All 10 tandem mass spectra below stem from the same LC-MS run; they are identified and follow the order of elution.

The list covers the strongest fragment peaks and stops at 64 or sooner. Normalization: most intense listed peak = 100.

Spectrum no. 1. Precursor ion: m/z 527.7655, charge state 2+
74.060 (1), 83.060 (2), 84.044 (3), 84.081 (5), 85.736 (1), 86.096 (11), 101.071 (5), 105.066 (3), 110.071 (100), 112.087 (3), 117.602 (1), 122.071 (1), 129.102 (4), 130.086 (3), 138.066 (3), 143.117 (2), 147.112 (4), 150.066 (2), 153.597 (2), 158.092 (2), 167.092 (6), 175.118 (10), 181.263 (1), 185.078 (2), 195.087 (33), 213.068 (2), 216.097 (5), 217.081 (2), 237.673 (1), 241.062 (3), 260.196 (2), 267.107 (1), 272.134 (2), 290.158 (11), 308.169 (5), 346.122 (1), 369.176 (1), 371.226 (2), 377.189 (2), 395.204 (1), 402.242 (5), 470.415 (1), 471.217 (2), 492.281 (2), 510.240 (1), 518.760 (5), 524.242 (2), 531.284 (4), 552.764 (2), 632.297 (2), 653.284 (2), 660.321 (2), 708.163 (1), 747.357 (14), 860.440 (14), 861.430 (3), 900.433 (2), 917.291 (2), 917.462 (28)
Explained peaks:
m/z 175.118: y1
m/z 402.242: y3
m/z 531.284: y4
m/z 660.321: y5
m/z 747.357: y6
m/z 860.440: y7
m/z 917.462: y8
m/z 195.087: b2
m/z 308.169: b3
m/z 395.204: b4
m/z 524.242: b5
m/z 653.284: b6
m/z 158.092: y1-NH3
m/z 272.134: y2-NH3
m/z 900.433: y8-NH3
m/z 290.158: b3-H2O
m/z 377.189: b4-H2O
m/z 167.092: a2
m/z 518.760: prec-H2O 2+
m/z 217.081: int. SE
m/z 346.122: int. SEE
m/z 84.044: imm(E-H2O)
m/z 86.096: imm(L/I)
m/z 110.071: imm(H)
m/z 112.087: imm(R-NH3)
Proposed sequence: HGLSEELNR (confident)
Monoisotopic mass: 1053.5203 Da

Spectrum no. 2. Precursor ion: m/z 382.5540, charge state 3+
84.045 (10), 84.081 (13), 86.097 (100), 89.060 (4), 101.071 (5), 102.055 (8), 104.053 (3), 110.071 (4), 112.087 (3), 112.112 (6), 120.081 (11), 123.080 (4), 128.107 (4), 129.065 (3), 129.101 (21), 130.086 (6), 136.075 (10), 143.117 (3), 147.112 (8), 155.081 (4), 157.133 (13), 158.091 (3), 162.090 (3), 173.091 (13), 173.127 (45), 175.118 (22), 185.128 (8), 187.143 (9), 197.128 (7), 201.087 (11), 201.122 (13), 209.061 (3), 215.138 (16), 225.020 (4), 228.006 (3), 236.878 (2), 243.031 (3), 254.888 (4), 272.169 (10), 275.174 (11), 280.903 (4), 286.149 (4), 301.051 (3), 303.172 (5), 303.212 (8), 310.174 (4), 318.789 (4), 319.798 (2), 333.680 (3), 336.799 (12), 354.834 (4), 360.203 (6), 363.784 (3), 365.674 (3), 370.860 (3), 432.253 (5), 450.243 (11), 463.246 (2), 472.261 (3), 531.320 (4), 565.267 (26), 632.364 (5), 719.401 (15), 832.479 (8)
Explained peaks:
m/z 175.118: y1
m/z 303.212: y2
m/z 432.253: y3
m/z 531.320: y4
m/z 632.364: y5
m/z 719.401: y6
m/z 360.203: y6 2+
m/z 832.479: y7
m/z 185.128: b2
m/z 158.091: y1-NH3
m/z 472.261: y8-H2O 2+
m/z 157.133: a2
m/z 84.045: imm(E-H2O)
m/z 84.081: imm(K-NH3)
m/z 86.097: imm(L/I)
m/z 102.055: imm(E)
m/z 112.087: imm(R-NH3)
Proposed sequence: LAELSTVEKR (confident)
Monoisotopic mass: 1144.6452 Da

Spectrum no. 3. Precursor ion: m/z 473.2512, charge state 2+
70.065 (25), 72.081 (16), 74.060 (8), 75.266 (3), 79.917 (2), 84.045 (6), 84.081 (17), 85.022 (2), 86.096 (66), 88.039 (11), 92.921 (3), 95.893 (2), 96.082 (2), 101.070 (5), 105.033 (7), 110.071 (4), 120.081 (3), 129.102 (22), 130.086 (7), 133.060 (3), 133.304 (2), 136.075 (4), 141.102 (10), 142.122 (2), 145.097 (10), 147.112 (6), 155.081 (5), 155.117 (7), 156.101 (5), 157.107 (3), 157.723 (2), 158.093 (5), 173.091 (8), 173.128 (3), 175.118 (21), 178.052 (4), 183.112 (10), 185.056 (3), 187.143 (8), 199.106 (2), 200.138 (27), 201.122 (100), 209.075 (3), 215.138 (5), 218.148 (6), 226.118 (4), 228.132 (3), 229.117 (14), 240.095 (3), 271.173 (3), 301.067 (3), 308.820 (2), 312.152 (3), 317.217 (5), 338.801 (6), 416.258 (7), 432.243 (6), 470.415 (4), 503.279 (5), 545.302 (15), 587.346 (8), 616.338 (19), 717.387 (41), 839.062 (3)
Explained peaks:
m/z 175.118: y1
m/z 416.258: y3
m/z 545.302: y4
m/z 616.338: y5
m/z 717.387: y6
m/z 229.117: b2
m/z 157.107: y1-H2O
m/z 158.093: y1-NH3
m/z 271.173: y2-NH3
m/z 312.152: b3-H2O
m/z 88.039: a1
m/z 201.122: a2
m/z 145.097: int. TA-CO
m/z 155.081: int. TA-H2O
m/z 173.091: int. TA
m/z 187.143: int. IT-CO
m/z 215.138: int. IT
m/z 74.060: imm(T)
m/z 84.045: imm(E-H2O)
m/z 86.096: imm(L/I)
m/z 101.070: imm(Q)
Proposed sequence: DITAEQLR (confident)
Monoisotopic mass: 944.4927 Da

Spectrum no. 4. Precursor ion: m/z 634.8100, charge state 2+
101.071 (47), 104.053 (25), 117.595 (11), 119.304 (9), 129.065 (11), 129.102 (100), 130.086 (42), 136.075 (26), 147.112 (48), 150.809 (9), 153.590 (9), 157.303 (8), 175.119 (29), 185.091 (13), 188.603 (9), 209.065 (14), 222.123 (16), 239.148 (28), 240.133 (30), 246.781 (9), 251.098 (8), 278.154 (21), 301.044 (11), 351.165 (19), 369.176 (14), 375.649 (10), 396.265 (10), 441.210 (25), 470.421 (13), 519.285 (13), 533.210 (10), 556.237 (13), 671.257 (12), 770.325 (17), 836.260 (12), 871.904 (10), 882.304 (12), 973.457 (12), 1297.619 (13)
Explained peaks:
m/z 147.112: y1
m/z 278.154: y2
m/z 441.210: y3
m/z 556.237: y4
m/z 671.257: y5
m/z 770.325: y6
m/z 129.102: y1-H2O
m/z 130.086: y1-NH3
m/z 239.148: b2-H2O
m/z 240.133: b2-NH3
m/z 369.176: b3-NH3
m/z 973.457: b8-H2O
m/z 101.071: a1
m/z 104.053: imm(M)
m/z 136.075: imm(Y)
Proposed sequence: QKELVDDYMK (confident)
Monoisotopic mass: 1267.6118 Da

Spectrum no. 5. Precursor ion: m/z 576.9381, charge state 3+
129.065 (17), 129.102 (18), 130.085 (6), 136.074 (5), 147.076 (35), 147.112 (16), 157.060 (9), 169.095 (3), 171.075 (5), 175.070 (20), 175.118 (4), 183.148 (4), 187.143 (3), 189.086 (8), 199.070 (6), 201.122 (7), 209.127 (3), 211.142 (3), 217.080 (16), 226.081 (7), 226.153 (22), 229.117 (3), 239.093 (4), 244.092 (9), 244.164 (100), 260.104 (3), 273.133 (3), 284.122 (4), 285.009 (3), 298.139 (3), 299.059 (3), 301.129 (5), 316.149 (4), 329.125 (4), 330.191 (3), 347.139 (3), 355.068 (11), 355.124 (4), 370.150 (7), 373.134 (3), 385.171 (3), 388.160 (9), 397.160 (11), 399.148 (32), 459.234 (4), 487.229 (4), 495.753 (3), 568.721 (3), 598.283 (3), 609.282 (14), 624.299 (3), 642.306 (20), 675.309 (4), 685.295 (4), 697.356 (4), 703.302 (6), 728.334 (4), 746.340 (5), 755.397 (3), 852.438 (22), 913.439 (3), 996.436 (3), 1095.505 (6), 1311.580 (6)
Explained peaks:
m/z 147.112: y1
m/z 244.164: y2
m/z 273.133: y5 2+
m/z 642.306: y6
m/z 852.438: y8
m/z 175.070: b2
m/z 129.102: y1-H2O
m/z 130.085: y1-NH3
m/z 226.153: y2-H2O
m/z 624.299: y6-H2O
m/z 157.060: b2-H2O
m/z 244.092: b3-H2O
m/z 373.134: b4-H2O
m/z 147.076: a2
m/z 169.095: int. PA
m/z 183.148: int. PL-CO
m/z 189.086: int. SE-CO
m/z 199.070: int. SE-H2O
m/z 201.122: int. EV-CO
m/z 211.142: int. PL
m/z 217.080: int. SE
m/z 229.117: int. EV
m/z 284.122: int. PAD
m/z 298.139: int. SEV-H2O
m/z 301.129: int. YH
m/z 316.149: int. SEV
m/z 370.150: int. SYH-H2O
m/z 388.160: int. SYH
m/z 399.148: int. PADD
m/z 487.229: int. VSYH
m/z 609.282: int. PLPADD
m/z 136.074: imm(Y)
Proposed sequence: SSSEVSYHPLPADDPK (probable)
Monoisotopic mass: 1727.8002 Da

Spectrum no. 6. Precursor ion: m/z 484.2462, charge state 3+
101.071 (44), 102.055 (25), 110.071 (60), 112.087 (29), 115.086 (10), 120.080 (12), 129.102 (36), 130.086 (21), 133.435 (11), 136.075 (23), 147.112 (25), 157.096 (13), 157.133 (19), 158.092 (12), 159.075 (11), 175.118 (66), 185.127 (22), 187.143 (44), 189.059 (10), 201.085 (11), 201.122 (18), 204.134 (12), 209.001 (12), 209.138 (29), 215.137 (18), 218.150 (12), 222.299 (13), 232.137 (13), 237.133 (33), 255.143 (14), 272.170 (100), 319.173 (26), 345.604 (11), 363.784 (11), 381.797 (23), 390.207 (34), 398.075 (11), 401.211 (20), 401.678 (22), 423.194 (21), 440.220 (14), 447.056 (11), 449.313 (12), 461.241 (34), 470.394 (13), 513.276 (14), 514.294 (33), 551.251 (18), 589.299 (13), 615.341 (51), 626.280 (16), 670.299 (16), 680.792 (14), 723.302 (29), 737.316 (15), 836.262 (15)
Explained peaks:
m/z 175.118: y1
m/z 272.170: y2
m/z 401.211: y3
m/z 514.294: y4
m/z 615.341: y5
m/z 237.133: b2
m/z 423.194: b4
m/z 551.251: b5
m/z 723.302: b7
m/z 158.092: y1-NH3
m/z 255.143: y2-NH3
m/z 209.138: a2
m/z 101.071: imm(Q)
m/z 102.055: imm(E)
m/z 110.071: imm(H)
m/z 112.087: imm(R-NH3)
Proposed sequence: HVADQDGLTIEPR (confident)
Monoisotopic mass: 1449.7212 Da

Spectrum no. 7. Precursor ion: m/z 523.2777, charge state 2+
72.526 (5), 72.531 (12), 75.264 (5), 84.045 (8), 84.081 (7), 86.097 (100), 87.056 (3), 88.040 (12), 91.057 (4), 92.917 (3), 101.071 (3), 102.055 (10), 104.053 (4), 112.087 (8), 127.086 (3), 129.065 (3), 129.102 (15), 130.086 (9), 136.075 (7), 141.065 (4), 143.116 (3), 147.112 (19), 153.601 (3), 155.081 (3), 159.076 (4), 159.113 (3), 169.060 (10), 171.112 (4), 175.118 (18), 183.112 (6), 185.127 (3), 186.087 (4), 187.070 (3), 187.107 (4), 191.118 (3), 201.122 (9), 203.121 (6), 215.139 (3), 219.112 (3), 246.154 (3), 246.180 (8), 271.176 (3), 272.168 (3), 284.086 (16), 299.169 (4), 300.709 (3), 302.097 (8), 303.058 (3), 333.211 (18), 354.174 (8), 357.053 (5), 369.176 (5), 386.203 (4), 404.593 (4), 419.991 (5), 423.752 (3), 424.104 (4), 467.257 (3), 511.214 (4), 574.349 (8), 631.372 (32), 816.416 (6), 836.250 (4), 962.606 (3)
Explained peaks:
m/z 147.112: y1
m/z 246.180: y2
m/z 333.211: y3
m/z 574.349: y6
m/z 631.372: y7
m/z 187.070: b2
m/z 302.097: b3
m/z 129.102: y1-H2O
m/z 130.086: y1-NH3
m/z 169.060: b2-H2O
m/z 284.086: b3-H2O
m/z 511.214: b6-H2O
m/z 102.055: a1
m/z 159.076: a2
m/z 101.071: int. GA-CO
m/z 129.065: int. GA
m/z 143.116: int. LG-CO
m/z 159.113: int. SV-CO
m/z 171.112: int. LG
m/z 183.112: int. IS-H2O
m/z 185.127: int. AI
m/z 186.087: int. GGA
m/z 187.107: int. SV
m/z 201.122: int. IS
m/z 299.169: int. LGGA
m/z 84.045: imm(E-H2O)
m/z 84.081: imm(K-NH3)
m/z 86.097: imm(L/I)
m/z 88.040: imm(D)
Proposed sequence: EGDLGGAISVK (confident)
Monoisotopic mass: 1044.5451 Da

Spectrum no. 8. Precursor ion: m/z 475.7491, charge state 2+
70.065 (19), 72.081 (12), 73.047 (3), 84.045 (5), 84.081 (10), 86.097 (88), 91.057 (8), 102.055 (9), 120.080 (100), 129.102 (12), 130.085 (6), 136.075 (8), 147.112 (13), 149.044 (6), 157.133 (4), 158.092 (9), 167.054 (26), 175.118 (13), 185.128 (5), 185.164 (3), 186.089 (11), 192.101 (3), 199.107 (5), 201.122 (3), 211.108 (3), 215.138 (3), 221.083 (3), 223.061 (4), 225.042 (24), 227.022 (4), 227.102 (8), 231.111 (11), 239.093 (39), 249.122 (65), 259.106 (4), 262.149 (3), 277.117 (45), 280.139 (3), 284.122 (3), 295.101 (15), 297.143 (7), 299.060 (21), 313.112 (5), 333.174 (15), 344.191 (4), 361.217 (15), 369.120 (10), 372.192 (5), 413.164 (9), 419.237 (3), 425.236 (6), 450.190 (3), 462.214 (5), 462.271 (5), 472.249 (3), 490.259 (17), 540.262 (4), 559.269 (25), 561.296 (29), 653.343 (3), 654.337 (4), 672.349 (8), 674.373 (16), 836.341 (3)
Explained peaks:
m/z 175.118: y1
m/z 262.149: y2
m/z 361.217: y3
m/z 490.259: y4
m/z 561.296: y5
m/z 674.373: y6
m/z 277.117: b2
m/z 158.092: y1-NH3
m/z 344.191: y3-NH3
m/z 472.249: y4-H2O
m/z 259.106: b2-H2O
m/z 372.192: b3-H2O
m/z 102.055: a1
m/z 249.122: a2
m/z 157.133: int. LA-CO
m/z 185.128: int. LA
m/z 72.081: imm(V)
m/z 84.045: imm(E-H2O)
m/z 86.097: imm(L/I)
m/z 120.080: imm(F)
Proposed sequence: EFLAEVSR (confident)
Monoisotopic mass: 949.4869 Da

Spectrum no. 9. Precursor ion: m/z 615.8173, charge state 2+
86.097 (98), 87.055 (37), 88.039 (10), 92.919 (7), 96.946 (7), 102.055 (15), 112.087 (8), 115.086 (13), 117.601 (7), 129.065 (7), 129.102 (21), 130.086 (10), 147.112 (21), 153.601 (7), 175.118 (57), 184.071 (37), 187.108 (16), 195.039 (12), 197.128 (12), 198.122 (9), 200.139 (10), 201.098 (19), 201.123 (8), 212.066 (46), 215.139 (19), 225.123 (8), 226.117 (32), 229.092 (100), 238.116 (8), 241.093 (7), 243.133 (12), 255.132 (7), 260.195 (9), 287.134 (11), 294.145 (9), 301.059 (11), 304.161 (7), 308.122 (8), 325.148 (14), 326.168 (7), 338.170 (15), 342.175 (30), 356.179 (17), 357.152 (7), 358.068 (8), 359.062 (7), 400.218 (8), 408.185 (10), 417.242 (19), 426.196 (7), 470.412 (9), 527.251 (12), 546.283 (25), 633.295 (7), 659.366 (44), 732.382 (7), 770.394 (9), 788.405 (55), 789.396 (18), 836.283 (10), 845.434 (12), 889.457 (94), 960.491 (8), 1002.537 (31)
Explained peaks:
m/z 175.118: y1
m/z 304.161: y2
m/z 417.242: y3
m/z 546.283: y4
m/z 659.366: y5
m/z 788.405: y6
m/z 889.457: y7
m/z 1002.537: y8
m/z 229.092: b2
m/z 342.175: b3
m/z 287.134: y2-NH3
m/z 400.218: y3-NH3
m/z 770.394: y6-H2O
m/z 212.066: b2-NH3
m/z 325.148: b3-NH3
m/z 426.196: b4-NH3
m/z 87.055: a1
m/z 201.098: a2
m/z 197.128: int. LT-H2O
m/z 215.139: int. LT
m/z 225.123: int. EL-H2O
m/z 243.133: int. EL
m/z 86.097: imm(L/I)
m/z 102.055: imm(E)
m/z 112.087: imm(R-NH3)
Proposed sequence: NNLTELELER (confident)
Monoisotopic mass: 1229.6252 Da

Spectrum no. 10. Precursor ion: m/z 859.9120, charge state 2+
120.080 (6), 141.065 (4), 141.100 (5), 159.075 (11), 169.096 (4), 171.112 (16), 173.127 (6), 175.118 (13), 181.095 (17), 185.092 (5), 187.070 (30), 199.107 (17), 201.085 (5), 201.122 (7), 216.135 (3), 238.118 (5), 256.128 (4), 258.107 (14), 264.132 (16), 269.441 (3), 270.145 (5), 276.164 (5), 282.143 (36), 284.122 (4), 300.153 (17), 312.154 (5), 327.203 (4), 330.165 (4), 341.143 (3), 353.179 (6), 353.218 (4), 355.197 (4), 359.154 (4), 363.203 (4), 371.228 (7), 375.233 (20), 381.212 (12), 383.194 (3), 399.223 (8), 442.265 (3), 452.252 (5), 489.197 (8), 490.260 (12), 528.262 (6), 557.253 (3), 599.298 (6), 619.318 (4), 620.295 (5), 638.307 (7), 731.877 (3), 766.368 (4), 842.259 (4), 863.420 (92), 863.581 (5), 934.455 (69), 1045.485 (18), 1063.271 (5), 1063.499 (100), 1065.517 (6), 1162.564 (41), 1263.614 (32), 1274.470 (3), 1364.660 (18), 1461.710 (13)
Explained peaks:
m/z 175.118: y1
m/z 276.164: y2
m/z 375.233: y3
m/z 490.260: y4
m/z 766.368: y6
m/z 863.420: y7
m/z 934.455: y8
m/z 1063.499: y9
m/z 1162.564: y10
m/z 1263.614: y11
m/z 1364.660: y12
m/z 1461.710: y13
m/z 187.070: b2
m/z 258.107: b3
m/z 557.253: b6
m/z 1045.485: y9-H2O
m/z 638.307: b7-H2O
m/z 159.075: a2
m/z 141.100: int. AP-CO
m/z 169.096: int. AP
m/z 171.112: int. PT-CO
m/z 173.127: int. TV-CO
m/z 181.095: int. PT-H2O
m/z 199.107: int. PT
m/z 201.085: int. EA
m/z 201.122: int. TV
m/z 270.145: int. APT
m/z 282.143: int. PTT-H2O
m/z 300.153: int. PTT
m/z 312.154: int. TVE-H2O
m/z 330.165: int. TVE
m/z 399.223: int. PTTV
m/z 489.197: int. PFED
m/z 528.262: int. PTTVE
m/z 599.298: int. PTTVEA
m/z 120.080: imm(F)
Proposed sequence: GEAPTTVEAPFEDVTR (confident)
Monoisotopic mass: 1717.8159 Da

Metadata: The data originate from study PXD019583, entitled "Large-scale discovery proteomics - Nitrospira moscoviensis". In terms of species, the sample is from Nitrospira moscoviensis. The digest was prepared with trypsin. Instrument used: Q Exactive.